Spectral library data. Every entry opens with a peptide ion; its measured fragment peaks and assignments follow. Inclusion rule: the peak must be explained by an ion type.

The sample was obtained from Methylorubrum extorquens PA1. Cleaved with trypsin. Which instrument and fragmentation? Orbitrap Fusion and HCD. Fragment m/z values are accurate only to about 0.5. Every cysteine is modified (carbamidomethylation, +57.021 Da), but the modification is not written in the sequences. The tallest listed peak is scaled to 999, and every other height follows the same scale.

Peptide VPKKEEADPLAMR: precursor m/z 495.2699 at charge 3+
175.0, 129 y1;
377.2, 588 y3;
378.3, 183 y3 iso1;
462.3, 467 y12(3+);
490.2, 597 y4;
491.2, 216 y4 iso1;
580.5, 180 y10(2+);
587.4, 999 y5;
588.3, 498 y5 iso1;
644.2, 287 y11(2+);
693.3, 428 y12(2+)
Match confidence: 0.99

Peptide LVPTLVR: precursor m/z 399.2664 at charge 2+
175.1, 224 y1;
185.1, 901 a2;
213.2, 167 b2;
274.1, 64 y2;
293.1, 766 y5(2+);
387.3, 448 y3;
388.2, 70 y3 iso1;
488.3, 776 y4;
489.4, 130 y4 iso1;
506.3, 23 b5-H2O;
567.4, 49 y5-H2O;
568.4, 62 y5-NH3;
569.4, 21 y5-NH3 iso1;
585.4, 999 y5;
586.4, 297 y5 iso1
Match confidence: 0.99

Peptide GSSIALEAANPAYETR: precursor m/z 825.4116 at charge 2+
175.1, 110 y1;
214.2, 226 b3-H2O;
232.1, 149 b3;
276.3, 261 y2;
327.2, 163 b4-H2O;
398.3, 156 b5-H2O;
405.1, 160 y3;
529.2, 131 b6;
568.3, 322 y4;
711.5, 102 b8-H2O;
736.4, 624 y6;
737.4, 292 y6 iso1;
782.4, 104 b9-H2O;
816.1, 543 prec-H2O(2+);
850.5, 563 y7;
921.5, 963 y8;
992.6, 999 y9;
1121.5, 525 y10;
1122.6, 241 y10 iso1;
1234.6, 236 y11;
1305.8, 233 y12
Match confidence: 0.99

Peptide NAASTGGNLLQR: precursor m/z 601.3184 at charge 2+
158.2, 607 a2;
169.1, 57 b2-NH3;
175.2, 207 y1;
186.1, 965 b2;
239.1, 126 b3-H2O;
240.1, 198 b3-NH3;
257.1, 461 b3;
303.2, 121 y2;
326.2, 97 b4-H2O;
344.2, 108 b4;
420.9, 107 y8-H2O(2+);
430.1, 100 y8(2+);
529.5, 107 y4;
626.5, 74 y5-NH3;
643.5, 95 y5;
757.5, 764 y7;
758.4, 188 y7 iso1;
768.4, 61 b9-H2O;
858.6, 425 y8;
859.6, 68 y8 iso1;
927.7, 94 y9-H2O;
945.5, 999 y9;
946.5, 384 y9 iso1;
998.7, 41 y10-H2O;
1016.6, 438 y10;
1017.6, 108 y10 iso1
Match confidence: 0.99

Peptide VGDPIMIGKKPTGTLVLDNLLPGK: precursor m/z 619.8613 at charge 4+
129.1, 174 a2 or y1-H2O;
147.2, 134 y1;
157.1, 107 b2;
204.2, 192 y2;
301.1, 999 y3;
414.3, 184 y4;
435.4, 112 y8(2+);
482.3, 171 b5;
527.5, 111 y5;
613.4, 313 b6;
614.4, 70 b6 iso1;
641.5, 151 y6;
746.2, 146 b15-H2O(2+);
756.4, 330 y7;
757.3, 106 y7 iso1;
804.9, 92 b16(2+);
869.6, 245 y8;
919.0, 255 b18(2+);
975.8, 128 b19(2+)
Match confidence: 0.99